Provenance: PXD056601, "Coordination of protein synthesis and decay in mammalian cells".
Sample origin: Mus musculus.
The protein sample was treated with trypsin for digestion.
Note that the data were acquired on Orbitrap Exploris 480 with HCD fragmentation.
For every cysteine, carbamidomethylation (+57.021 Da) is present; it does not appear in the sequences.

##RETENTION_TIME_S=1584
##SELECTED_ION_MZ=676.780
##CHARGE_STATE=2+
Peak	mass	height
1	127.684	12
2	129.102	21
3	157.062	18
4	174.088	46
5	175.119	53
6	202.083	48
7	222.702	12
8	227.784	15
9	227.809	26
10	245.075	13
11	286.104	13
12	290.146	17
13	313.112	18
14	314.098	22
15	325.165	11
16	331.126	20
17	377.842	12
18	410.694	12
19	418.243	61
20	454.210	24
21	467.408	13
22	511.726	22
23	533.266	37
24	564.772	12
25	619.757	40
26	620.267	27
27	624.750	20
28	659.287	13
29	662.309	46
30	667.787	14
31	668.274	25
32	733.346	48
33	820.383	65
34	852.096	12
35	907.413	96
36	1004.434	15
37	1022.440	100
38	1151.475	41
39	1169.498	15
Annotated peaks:
y9	1022.440
y8	907.413
y7	820.383
y3	418.243
y1	175.119
b2	202.083
y6	733.346
y5	662.309
a2	174.088
y10	1151.475
y11^2+	619.757
y4	533.266
prec-17^2+	668.274
y8^2+	454.210
b3-17	314.098
y9^2+	511.726
b3	331.126
b3-18	313.112
y2	290.146
y9-18	1004.434
prec-18^2+	667.787
y7^2+	410.694
Possible identities:
#1 NSEDSSAEDKDR, 99%
Mods: none
Molecular formula: C50H81N17O27
Intensity explained: 77%
Backbone bonds with an ion: 11 of 11
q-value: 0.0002
Source protein: Serine/threonine-protein phosphatase 4 regulatory subunit 1 (Ppp4r1, E9QPR5)
Protein positions: 338-349
Measured neutral mass: 1351.545 Da